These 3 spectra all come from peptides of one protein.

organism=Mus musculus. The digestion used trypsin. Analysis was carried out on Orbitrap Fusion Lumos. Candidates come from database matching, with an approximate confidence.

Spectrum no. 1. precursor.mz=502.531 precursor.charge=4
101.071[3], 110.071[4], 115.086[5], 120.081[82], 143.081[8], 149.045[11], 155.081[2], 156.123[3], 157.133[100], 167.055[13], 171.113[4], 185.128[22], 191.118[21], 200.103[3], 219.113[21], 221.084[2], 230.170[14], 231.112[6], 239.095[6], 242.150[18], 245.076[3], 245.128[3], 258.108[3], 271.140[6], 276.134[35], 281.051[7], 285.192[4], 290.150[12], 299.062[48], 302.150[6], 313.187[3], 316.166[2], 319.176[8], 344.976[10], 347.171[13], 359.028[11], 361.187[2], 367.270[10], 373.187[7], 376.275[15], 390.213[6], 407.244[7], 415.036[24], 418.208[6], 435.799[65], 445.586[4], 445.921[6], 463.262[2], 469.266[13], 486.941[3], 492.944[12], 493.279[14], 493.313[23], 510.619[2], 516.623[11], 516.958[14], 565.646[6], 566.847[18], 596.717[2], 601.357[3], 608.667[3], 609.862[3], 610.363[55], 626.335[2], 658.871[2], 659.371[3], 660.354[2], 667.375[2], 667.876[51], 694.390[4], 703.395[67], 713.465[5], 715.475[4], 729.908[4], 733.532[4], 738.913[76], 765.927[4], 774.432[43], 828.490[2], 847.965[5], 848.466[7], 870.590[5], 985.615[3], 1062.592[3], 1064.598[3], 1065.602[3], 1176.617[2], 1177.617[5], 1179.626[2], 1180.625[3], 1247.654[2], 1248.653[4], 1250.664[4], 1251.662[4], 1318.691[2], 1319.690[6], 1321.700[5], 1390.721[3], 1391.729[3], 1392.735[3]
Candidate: AIGAFAAADSFDHK[TMT6plex]K[TMT6plex] [very strong, 99%]
What each peak is:
376.28 y1 +K[TMT6plex]
733.53 y2 +K[TMT6plex]
367.27 y2^2
870.59 y3 +H
435.80 y3^2
985.62 y4 +D
493.31 y4^2
566.85 y5^2 +F
610.36 y6^2 +S
407.24 y6^3
667.88 y7^2 +D
445.59 y7^3
703.40 y8^2 +A
469.27 y8^3
738.91 y9^2 +A
492.94 y9^3
774.43 y10^2 +A
516.62 y10^3
847.97 y11^2 +F
565.65 y11^3
185.13 b2 +AI
242.15 b3 +G
313.19 b4 +A
601.36 y6-H2O^2
658.87 y7-H2O^2
694.39 y8-H2O^2
729.91 y9-H2O^2
157.13 a2
285.19 a4
115.09 internal-AA-CO
143.08 internal-AA
171.11 internal-IG
191.12 internal-AF-CO
219.11 internal-AF
258.11 internal-AAD
276.13 internal-GAF
290.15 internal-AFA
347.17 internal-GAFA
361.19 internal-AFAA
110.07 imm(H)
120.08 imm(F)
230.17 intact tag
445.92 y7^3 M+1
493.28 y9^3 M+1
516.96 y10^3 M+1
848.47 y11^2 M+1

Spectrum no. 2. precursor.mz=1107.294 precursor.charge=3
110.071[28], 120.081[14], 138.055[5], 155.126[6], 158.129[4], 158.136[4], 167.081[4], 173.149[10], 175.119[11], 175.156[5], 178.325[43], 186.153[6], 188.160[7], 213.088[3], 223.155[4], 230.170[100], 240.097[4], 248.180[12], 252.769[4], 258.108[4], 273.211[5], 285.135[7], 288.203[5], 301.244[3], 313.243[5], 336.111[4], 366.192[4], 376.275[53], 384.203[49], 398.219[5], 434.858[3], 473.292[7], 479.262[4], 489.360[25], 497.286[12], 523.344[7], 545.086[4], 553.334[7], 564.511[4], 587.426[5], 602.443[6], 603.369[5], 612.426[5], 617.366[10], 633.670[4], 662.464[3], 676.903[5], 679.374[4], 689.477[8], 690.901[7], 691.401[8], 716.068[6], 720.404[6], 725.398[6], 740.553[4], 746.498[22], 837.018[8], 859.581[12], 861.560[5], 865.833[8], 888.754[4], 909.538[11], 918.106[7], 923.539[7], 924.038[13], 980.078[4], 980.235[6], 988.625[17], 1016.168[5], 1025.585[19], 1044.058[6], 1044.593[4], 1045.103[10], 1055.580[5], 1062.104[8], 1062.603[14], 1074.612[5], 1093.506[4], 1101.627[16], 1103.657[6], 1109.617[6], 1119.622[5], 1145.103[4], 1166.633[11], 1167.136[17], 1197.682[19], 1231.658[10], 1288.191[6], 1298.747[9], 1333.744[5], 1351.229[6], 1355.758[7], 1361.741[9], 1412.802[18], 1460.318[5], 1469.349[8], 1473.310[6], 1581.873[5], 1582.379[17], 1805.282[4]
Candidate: VFHILDK[TMT6plex]DK[TMT6plex]SGFIEEDELGSILK[TMT6plex] [very strong, 99%]
What each peak is:
376.28 y1 +K[TMT6plex]
489.36 y2 +L
602.44 y3 +I
689.48 y4 +S
746.50 y5 +G
859.58 y6 +L
988.63 y7 +E
1103.66 y8 +D
1361.74 y10 +EE
1062.10 y15^2
1119.62 y16^2 +D
1355.76 y18^2 +DK[TMT6plex]
384.20 b3 +VFH
497.29 b4 +I
725.40 b6 +LD
1197.68 b8 +K[TMT6plex]D
923.54 b12^2
980.08 b13^2 +I
1044.59 b14^2 +E
1166.63 b16^2 +ED
1460.32 y20-NH3^2
366.19 b3-H2O
1101.63 precursor-NH3^3
398.22 internal-FHI
479.26 internal-HILD
110.07 imm(H)
120.08 imm(F)
230.17 intact tag
924.04 b12^2 M+1
1045.10 b14^2 M+1
1062.60 y15^2 M+1
1167.14 b16^2 M+1

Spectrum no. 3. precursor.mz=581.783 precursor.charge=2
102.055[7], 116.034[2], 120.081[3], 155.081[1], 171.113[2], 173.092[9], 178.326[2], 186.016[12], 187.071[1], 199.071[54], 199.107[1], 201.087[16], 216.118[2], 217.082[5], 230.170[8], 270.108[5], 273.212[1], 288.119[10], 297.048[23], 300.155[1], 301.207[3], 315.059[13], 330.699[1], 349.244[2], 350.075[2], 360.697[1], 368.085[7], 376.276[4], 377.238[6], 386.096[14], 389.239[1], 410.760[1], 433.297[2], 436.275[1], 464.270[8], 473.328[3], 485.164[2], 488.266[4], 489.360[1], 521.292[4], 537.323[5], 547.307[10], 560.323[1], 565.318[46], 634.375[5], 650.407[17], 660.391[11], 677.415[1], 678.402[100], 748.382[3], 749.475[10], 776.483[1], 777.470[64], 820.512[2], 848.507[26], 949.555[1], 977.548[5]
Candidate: [TMT6plex]-FSTLVAES[Phospho] [very strong, 99%]
What each peak is:
186.02 y1 +S[Phospho]
315.06 y2 +E
386.10 y3 +A
485.16 y4 +V
377.24 b1 +[TMT6plex]-F
464.27 b2 +S
565.32 b3 +T
678.40 b4 +L
777.47 b5 +V
848.51 b6 +A
977.55 b7 +E
217.08 y2-H3PO4
297.05 y2-H2O
288.12 y3-H3PO4
368.09 y3-H2O
547.31 b3-H2O
660.39 b4-H2O
349.24 a1
436.28 a2
537.32 a3
650.41 a4
749.48 a5
820.51 a6
949.56 a7
171.11 internal-VA
173.09 internal-AE-CO
201.09 internal-AE
300.16 internal-VAE
102.06 imm(E)
120.08 imm(F)
230.17 intact tag

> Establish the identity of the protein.
Parvalbumin alpha (Pvalb, P32848).

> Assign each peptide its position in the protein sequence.
AIGAFAAADSFDHKK (15-29), VFHILDKDKSGFIEEDELGSILK (47-69), FSTLVAES (103-110).

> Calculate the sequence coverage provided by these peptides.
Coverage: 46 of 110 residues, 42%.